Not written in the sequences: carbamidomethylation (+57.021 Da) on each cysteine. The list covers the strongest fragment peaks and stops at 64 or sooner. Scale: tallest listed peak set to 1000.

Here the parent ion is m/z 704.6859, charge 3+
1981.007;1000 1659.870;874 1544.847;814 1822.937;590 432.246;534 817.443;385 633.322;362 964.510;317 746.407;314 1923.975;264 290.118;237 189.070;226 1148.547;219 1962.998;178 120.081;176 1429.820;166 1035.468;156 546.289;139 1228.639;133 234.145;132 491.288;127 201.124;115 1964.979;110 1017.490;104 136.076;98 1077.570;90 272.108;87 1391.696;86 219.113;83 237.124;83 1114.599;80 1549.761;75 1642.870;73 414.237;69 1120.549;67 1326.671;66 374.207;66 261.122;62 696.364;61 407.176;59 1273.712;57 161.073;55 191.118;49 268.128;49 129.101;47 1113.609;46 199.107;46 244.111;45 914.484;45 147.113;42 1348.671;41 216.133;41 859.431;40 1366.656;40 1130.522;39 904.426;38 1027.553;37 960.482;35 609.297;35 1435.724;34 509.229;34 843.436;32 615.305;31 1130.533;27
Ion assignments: 147.113 y1; 234.145 y2; 432.246 y4; 546.289 y5; 633.322 y6; 746.407 y7; 817.443 y8; 964.510 y9; 1273.712 y12; 1429.820 y13; 1544.847 y14; 1659.870 y15; 1822.937 y16; 1923.975 y17; 1981.007 y18; 189.070 b2; 290.118 b3; 1035.468 b9; 1148.547 b10; 1366.656 b12; 129.101 y1-H2O; 216.133 y2-H2O; 414.237 y4-H2O; 615.305 y6-H2O; 1962.998 y18-H2O; 272.108 b3-H2O; 509.229 b9-H2O++; 1130.533 b10-H2O; 161.073 a2; 1120.549 a10; 191.118 FA-CO internal; 199.107 PT internal; 201.124 LS internal; 219.113 FA internal; 120.081 immonium F; 136.076 immonium Y
Proposed peptides:
- MGTYN(deam)DRPVIFALSNPTSK 95%
Molecular formula: C93H146N24O30S; Theoretical neutral mass: 2111.0357 Da; Error: +0.1 ppm; Intensity explained: 82%; Bonds covered: 16 of 18; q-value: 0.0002; Protein: Malic enzyme (LOC113492630, A0A7E5VCH9); Protein positions: 456-474; Species: Trichoplusia ni; Neutral mass: 2111.036 Da; Residues whose order the peaks leave open: P8-V9, P16-T17

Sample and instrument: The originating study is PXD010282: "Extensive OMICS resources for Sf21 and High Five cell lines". The study covers Spodoptera frugiperda and Trichoplusia ni. The sample: strain: High Five; material: cells; extract: tryptic peptides, high pH reversed-phase prefractionated; method: MaxQuant Andromeda peak list, HCD FTMS. The proteins underwent trypsin digestion. These are deconvoluted peaks, so an ion of higher charge, the precursor included, can appear at its 1+ m/z.